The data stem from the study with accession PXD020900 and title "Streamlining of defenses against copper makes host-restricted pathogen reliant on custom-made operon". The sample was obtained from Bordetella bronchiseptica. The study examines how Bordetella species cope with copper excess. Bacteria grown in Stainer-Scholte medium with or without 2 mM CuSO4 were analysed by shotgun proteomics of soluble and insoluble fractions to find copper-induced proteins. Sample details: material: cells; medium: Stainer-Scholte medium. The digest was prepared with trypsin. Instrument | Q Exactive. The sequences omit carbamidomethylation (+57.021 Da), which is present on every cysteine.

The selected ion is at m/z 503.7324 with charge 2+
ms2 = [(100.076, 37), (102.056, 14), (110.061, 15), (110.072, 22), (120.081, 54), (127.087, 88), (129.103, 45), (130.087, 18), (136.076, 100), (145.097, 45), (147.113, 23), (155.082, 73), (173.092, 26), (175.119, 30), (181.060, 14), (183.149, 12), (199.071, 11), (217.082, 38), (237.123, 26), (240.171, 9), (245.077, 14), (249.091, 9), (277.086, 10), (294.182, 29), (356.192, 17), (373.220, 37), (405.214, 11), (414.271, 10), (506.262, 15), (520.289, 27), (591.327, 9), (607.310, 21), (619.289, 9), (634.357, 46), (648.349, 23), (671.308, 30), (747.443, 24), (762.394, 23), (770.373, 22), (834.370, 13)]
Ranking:
#1 DENGAFPTR | almost certain
Modified residues: none | Molecular formula: C42H63N13O16 | Calculated mass: 1005.4516 Da | Bonds covered: 6 of 8 | Source protein: Protein tex (tex, A0ABR4RHD6) | Protein's organism: Bordetella bronchiseptica | Neutral mass: 1005.450 Da | Order not shown by the fragments: D1-E2, P7-T8
Peak identities:
120.08,F immonium
217.08,a2
373.22,y3
175.12,y1
520.29,y4
648.35,y6
762.39,y7
356.19,y3-17
245.08,b2
102.06,E immonium
591.33,y5